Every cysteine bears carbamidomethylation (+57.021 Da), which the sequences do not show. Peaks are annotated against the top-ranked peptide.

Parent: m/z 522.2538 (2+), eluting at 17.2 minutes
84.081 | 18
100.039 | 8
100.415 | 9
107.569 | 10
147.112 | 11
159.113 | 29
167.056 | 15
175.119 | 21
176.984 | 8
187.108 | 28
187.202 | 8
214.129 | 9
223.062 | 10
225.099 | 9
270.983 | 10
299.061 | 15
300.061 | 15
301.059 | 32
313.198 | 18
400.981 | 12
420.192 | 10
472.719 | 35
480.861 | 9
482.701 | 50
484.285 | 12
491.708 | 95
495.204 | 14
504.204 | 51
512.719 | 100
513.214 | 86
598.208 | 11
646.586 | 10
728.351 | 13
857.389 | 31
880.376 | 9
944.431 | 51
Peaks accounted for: y1 +K 147.112, y4 +HSL 484.285, y6 +DE 728.351, y7 +E 857.389, y8 +S 944.431, y8++ 472.719, b2 +VS 187.108, y7-H2O++ 420.192, a2 159.113, imm(K-NH3) 84.081
Best candidate: VSEDEHSLK
How sure: 99%
Modifications: none | Molecular formula: C43H70N12O18 | Theoretical neutral mass: 1042.4931 Da | Precursor error: -0.1 ppm | Intensity explained: 27% | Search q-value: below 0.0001 | Species: Bacillus atrophaeus | Observed mass: 1042.493 Da | Residues the ladder does not order: D4-E5, H6-L8

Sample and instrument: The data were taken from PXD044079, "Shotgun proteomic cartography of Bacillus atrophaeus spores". Sample species: Bacillus atrophaeus ATCC 9372. Conditions of this sample: strain: ATCC 9372; material: spores; extract: SDS-PAGE single band, trypsin digest. Proteolysis: trypsin. Source instrument: Q Exactive HF.